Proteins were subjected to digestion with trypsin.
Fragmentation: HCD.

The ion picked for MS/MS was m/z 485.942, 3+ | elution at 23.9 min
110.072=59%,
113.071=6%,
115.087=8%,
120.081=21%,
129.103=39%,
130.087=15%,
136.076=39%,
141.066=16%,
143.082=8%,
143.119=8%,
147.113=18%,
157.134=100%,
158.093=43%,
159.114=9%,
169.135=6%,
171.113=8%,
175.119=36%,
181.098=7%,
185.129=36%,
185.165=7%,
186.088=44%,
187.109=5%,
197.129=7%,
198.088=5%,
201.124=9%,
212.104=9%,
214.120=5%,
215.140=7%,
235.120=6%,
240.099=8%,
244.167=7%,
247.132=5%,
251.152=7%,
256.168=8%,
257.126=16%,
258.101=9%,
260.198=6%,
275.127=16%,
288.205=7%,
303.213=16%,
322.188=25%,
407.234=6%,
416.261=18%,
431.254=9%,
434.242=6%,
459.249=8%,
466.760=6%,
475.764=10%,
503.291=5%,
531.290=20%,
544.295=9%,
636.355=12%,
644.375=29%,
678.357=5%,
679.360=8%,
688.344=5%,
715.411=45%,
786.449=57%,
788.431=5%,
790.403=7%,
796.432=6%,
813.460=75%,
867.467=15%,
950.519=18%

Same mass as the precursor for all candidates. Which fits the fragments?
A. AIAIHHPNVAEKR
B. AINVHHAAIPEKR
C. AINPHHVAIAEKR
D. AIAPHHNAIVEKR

A, which is AIAIHHPNVAEKR.

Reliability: 99%
Marked peaks: 110.072: imm(H); 143.119: VA-CO internal; 157.134: a(2); 158.093: y(1)-NH3; 171.113: VA internal; 175.119: y(1); 185.129: b(2); 212.104: PN internal; 214.120: NV internal; 235.120: HP internal; 247.132: HH-CO internal; 251.152: IH internal; 256.168: b(3); 275.127: HH internal; 303.213: y(2); 322.188: b(6)²⁺; 407.234: y(7)²⁺; 459.249: AIHH internal; 466.760: y(8)-H2O²⁺; 475.764: y(8)²⁺; 503.291: y(4); 544.295: y(9)²⁺; 636.355: y(11)²⁺; 796.432: y(7)-NH3; 813.460: y(7); 950.519: y(8)